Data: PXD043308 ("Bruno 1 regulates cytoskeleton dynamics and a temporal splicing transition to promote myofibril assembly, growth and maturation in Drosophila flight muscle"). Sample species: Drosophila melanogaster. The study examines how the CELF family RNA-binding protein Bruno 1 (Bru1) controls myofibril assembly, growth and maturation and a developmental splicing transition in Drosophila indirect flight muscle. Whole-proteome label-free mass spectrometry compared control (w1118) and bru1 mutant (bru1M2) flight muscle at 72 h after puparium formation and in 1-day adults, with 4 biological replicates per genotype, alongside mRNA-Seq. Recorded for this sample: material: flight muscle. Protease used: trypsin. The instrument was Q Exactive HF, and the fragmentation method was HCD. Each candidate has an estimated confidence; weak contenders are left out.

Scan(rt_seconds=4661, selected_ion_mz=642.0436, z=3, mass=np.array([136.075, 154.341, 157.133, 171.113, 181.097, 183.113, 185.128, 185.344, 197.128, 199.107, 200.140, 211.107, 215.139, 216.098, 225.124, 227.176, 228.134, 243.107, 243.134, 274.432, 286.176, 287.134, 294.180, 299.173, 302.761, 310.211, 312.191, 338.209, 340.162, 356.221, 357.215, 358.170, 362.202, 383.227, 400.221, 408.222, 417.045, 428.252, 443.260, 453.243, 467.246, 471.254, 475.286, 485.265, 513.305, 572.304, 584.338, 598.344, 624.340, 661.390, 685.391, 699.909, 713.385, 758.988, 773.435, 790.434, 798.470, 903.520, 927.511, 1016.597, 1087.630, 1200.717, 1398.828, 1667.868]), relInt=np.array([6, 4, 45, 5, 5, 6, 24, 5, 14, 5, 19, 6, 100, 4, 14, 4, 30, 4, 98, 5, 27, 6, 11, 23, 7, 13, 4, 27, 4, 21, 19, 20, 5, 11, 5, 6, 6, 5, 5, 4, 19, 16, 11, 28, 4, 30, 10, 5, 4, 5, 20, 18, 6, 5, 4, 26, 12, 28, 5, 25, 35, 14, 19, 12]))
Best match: ALNLNPTLALIEK[Carboxymethyl]LGGTK [75%]
Neutral mass: 1923.109 Da
Matched peaks: 157.13 is a2; 185.13 is b2; 216.10 is int GGT; 228.13 is int LGG; 286.18 is int TLA; 294.18 is int PTL-H2O; 299.17 is b3; 312.19 is int PTL; 357.22 is int K[Carboxymethyl]LG; 362.20 is y4; 383.23 is int PTLA; 443.26 is y8-H2O²⁺; 475.29 is y5; 661.39 is y6; 699.91 is y13²⁺; 773.44 is b14-NH3²⁺; 790.43 is y7; 903.52 is y8; 1016.60 is y9; 1087.63 is y10; 1200.72 is y11; 1398.83 is y13